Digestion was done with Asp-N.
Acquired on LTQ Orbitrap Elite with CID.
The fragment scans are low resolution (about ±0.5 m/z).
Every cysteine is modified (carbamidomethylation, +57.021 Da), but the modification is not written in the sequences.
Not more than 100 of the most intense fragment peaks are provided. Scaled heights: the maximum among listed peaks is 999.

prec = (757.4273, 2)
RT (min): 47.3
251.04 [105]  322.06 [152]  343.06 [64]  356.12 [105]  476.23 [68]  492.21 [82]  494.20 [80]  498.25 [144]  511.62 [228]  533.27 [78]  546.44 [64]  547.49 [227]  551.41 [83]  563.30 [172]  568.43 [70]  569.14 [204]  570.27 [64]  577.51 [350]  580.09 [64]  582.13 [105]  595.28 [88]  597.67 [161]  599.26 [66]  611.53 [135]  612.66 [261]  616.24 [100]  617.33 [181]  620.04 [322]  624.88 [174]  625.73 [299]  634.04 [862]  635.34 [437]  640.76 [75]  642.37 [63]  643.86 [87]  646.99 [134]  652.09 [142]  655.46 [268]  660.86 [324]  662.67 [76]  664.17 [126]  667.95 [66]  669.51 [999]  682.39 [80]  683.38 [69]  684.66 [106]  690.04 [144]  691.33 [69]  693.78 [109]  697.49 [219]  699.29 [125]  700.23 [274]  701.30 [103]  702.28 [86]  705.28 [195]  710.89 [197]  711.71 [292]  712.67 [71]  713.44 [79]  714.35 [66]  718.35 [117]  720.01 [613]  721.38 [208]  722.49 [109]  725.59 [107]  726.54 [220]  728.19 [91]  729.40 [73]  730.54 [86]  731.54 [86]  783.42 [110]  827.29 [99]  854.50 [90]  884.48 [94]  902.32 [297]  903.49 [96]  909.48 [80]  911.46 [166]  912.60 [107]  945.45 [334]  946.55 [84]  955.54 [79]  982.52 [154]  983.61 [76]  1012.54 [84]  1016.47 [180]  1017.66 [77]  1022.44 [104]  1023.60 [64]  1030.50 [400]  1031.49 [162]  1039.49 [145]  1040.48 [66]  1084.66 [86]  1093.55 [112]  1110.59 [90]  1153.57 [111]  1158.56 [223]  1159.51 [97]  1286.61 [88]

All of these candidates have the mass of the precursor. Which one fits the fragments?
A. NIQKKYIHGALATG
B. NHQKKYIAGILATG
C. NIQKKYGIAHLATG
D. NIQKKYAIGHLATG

Chosen: C (NIQKKYGIAHLATG). Number of matched b and y ions: 14 for A, 10 for B, 19 for C and 17 for D.

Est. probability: 99%
Ions assigned: 343.06 y(4)-18 | 356.12 b(3) | 498.25 y(5) | 569.14 y(6) | 570.27 y(6) isotope | 577.51 b(10)^2+ | 595.28 b(5)-17 | 634.04 b(11)^2+ | 643.86 y(12)^2+ | 669.51 b(12)^2+ | 682.39 y(7) | 691.33 y(13)-18^2+ | 720.01 b(13)^2+ | 902.32 y(9) | 903.49 y(9) isotope | 945.45 b(8) | 946.55 b(8) isotope | 1016.47 b(9) | 1017.66 b(9) isotope | 1030.50 y(10) | 1031.49 y(10) isotope | 1153.57 b(10) | 1158.56 y(11) | 1159.51 y(11) isotope | 1286.61 y(12)